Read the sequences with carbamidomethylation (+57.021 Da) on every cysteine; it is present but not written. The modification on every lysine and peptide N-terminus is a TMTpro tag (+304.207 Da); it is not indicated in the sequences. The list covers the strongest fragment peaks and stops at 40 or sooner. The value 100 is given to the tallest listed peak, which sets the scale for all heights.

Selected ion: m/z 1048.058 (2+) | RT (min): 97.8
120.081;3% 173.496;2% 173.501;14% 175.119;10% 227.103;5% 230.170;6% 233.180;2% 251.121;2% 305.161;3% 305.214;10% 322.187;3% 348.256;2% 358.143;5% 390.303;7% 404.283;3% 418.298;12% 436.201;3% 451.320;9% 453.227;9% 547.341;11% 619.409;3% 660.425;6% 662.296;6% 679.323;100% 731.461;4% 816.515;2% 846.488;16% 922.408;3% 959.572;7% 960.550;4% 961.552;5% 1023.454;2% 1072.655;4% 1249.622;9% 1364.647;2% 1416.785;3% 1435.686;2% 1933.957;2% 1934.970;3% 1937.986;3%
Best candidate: LELADLLTQDPEMFR, very strong, 99%
Mods: only the fixed ones
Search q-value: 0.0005
Taxon: Rattus norvegicus
Observed mass: 2094.101 Da
Fragment annotation:
m/z 120.08: immonium F
m/z 175.12: y1+
m/z 227.10: int. PE
m/z 305.16: y2-NH3+
m/z 305.21: intact tag
m/z 322.19: y2+
m/z 358.14: int. PEM
m/z 390.30: a1+
m/z 418.30: b1+
m/z 436.20: y3-NH3+
m/z 453.23: y3+
m/z 547.34: b2+
m/z 660.43: b3+
m/z 662.30: y5-NH3+
m/z 679.32: y5+
m/z 731.46: b4+
m/z 846.49: b5+
m/z 922.41: y7+
m/z 959.57: b6+
m/z 1023.45: y8+
m/z 1072.66: b7+
m/z 1249.62: y10+
m/z 1364.65: y11+
m/z 1416.79: b10+
m/z 1435.69: y12+

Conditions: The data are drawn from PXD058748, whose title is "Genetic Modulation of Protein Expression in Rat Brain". The sample was sourced from Rattus norvegicus. The protease here was trypsin. MS instrument: Orbitrap Fusion | fragmentation: HCD.